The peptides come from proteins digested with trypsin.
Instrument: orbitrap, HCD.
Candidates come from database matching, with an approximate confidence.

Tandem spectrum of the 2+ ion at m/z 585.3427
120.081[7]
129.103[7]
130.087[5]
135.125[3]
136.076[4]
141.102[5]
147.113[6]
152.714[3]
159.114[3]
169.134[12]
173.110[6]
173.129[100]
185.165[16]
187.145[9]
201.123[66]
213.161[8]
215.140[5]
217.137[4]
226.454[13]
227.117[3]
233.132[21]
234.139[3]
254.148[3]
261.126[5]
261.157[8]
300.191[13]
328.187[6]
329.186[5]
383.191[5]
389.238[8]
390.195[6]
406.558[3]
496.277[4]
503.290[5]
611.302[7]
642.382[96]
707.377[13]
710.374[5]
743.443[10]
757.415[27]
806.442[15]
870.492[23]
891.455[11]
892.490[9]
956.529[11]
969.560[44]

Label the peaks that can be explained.
129.103 = y1-H2O; 130.087 = y1-NH3; 147.113 = y1; 173.129 = a2; 185.165 = int(VL-CO); 201.123 = b2; 213.161 = int(VL); 254.148 = int(PGV); 300.191 = b3; 328.187 = int(VLD); 383.191 = int(LDPG); 389.238 = y3; 496.277 = int(PGVEL); 642.382 = y6; 757.415 = y7; 870.492 = y8; 969.560 = y9

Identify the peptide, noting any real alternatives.
TVVLDPGVELK, probability 99%

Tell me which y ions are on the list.
y1, y3, y6, y7, y8 and y9.

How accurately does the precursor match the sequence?
Referenced to the computed m/z of 585.3424, the error is +0.4 ppm.